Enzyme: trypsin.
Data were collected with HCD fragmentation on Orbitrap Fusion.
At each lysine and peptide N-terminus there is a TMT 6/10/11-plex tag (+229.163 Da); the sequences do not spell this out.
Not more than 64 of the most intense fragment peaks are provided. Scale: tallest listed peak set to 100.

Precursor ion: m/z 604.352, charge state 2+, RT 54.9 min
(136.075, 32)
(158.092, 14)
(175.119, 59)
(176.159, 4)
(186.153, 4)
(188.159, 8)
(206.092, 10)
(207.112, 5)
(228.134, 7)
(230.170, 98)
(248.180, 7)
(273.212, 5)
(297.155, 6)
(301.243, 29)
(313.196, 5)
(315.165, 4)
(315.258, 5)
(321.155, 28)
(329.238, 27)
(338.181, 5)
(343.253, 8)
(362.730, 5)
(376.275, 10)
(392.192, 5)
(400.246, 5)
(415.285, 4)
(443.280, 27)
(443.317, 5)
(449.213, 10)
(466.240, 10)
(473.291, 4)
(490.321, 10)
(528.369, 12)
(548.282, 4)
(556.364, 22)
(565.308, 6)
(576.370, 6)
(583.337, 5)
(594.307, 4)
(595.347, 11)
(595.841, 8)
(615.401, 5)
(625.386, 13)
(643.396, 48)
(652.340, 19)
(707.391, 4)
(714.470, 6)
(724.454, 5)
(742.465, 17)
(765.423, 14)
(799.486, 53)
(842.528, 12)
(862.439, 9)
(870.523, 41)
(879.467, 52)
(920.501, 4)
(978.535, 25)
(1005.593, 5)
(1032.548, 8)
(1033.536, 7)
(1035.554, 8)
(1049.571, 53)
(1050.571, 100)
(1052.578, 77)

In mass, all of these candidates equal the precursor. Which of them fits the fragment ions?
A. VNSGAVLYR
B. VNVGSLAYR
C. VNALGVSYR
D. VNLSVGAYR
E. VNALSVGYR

D
Ion matches (b and y): 7 for A, 8 for B, 7 for C, 14 for D and 7 for E.

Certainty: very strong
Fragment matches: 175.119 -> y1 | 338.181 -> y2 | 466.240 -> y4 | 565.308 -> y5 | 652.340 -> y6 | 765.423 -> y7 | 879.467 -> y8 | 329.238 -> b1 | 443.280 -> b2 | 556.364 -> b3 | 643.396 -> b4 | 742.465 -> b5 | 799.486 -> b6 | 870.523 -> b7 | 158.092 -> y1-NH3 | 321.155 -> y2-NH3 | 392.192 -> y3-NH3 | 449.213 -> y4-NH3 | 548.282 -> y5-NH3 | 862.439 -> y8-NH3 | 625.386 -> b4-H2O | 724.454 -> b5-H2O | 301.243 -> a1 | 415.285 -> a2 | 528.369 -> a3 | 615.401 -> a4 | 714.470 -> a5 | 842.528 -> a7 | 595.347 -> parent-H2O++ | 595.841 -> parent-NH3++ | 228.134 -> internal NL | 297.155 -> internal NLS-H2O | 315.165 -> internal NLS | 136.075 -> imm(Y) | 230.170 -> whole tag